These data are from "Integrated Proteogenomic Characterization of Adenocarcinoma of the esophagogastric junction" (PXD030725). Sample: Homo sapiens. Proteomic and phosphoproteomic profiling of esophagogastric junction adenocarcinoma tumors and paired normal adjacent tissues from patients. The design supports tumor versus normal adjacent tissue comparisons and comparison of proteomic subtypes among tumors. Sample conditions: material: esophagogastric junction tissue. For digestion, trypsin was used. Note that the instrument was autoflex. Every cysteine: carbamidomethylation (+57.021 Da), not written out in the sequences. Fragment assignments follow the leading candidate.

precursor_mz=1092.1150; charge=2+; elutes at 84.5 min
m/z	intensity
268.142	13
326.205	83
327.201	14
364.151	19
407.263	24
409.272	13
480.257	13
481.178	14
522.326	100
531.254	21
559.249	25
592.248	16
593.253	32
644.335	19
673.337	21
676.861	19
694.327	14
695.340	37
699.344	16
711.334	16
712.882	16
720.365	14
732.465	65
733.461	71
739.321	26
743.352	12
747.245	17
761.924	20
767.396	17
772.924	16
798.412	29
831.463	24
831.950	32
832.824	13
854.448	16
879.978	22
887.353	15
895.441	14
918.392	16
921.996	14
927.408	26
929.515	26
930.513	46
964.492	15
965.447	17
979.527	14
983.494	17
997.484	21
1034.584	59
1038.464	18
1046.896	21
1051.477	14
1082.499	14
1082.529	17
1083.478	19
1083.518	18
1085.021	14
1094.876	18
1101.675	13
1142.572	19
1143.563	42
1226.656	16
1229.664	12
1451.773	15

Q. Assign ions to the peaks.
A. {"y3": 326.205, "y4-H2O": 407.263, "y5": 522.326, "b13^2": 676.861, "b6": 699.344, "y7": 732.465, "b7": 798.412, "b16^2": 831.463, "b17^2": 879.978, "b18^2": 929.515, "b9": 983.494, "b20^2": 1034.584, "y11": 1101.675, "b14": 1451.773}

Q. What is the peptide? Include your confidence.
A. YAHLVDVGQVGVNVPIPVPLP
P(correct): 99%

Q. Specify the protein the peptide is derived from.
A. Methylmalonate-semialdehyde/malonate-semialdehyde dehydrogenase [acylating], mitochondrial (ALDH6A1, Q02252), residues 460 to 480.

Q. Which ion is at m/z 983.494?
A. The peak at m/z 983.494 is assigned to b9, which represents the first 9 residues (YAHLVDVGQ), charge 1+.

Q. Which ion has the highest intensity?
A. m/z 522.326 represents y5, namely the last 5 residues (PVPLP), charge 1+.

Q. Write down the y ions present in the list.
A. y3, y5, y7 and y11.